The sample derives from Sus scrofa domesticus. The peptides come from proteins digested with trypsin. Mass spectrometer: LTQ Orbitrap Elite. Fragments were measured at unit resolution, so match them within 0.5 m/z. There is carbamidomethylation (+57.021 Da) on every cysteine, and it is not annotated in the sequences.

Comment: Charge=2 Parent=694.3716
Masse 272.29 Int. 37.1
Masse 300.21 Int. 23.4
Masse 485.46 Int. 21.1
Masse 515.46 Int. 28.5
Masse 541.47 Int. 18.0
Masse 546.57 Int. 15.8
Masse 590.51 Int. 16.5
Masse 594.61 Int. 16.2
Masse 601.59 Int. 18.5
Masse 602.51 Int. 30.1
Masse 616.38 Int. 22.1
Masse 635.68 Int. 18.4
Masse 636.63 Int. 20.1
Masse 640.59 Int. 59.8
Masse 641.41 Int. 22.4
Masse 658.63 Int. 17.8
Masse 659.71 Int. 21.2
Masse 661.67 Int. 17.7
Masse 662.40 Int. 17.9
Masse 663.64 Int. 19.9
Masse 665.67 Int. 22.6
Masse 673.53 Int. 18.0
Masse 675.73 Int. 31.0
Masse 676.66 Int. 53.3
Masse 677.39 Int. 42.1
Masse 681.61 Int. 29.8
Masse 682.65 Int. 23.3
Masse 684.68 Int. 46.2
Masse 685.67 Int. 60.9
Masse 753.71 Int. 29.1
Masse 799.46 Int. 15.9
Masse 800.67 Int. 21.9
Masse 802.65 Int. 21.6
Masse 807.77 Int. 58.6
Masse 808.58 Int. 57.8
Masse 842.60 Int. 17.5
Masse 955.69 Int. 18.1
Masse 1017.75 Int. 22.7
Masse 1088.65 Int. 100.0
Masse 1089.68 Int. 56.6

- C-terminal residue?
  Lysine, i.e. K.

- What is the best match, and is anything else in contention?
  {"WIAGGTWTPSALK": "almost certain, 99%"}

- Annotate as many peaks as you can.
  272.29 a2, 300.21 b2, 485.46 b5, 515.46 y5, 601.59 y12^2, 616.38 y6, 685.67 precursor-H2O^2, 802.65 y7, 1017.75 y10, 1088.65 y11, 1089.68 y11 isotope

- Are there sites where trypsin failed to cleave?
  No missed sites.

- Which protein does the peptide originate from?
  VWFA domain-containing protein (A0A8D0MCD5), residues 750 to 762; number of other genes with the same peptide: 12.

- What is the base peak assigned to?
  m/z 1088.65, ion y11, the last 11 residues (AGGTWTPSALK), charge 1+.

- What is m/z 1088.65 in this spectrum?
  The peak at m/z 1088.65 is y11: the last 11 residues (AGGTWTPSALK), charge 1+.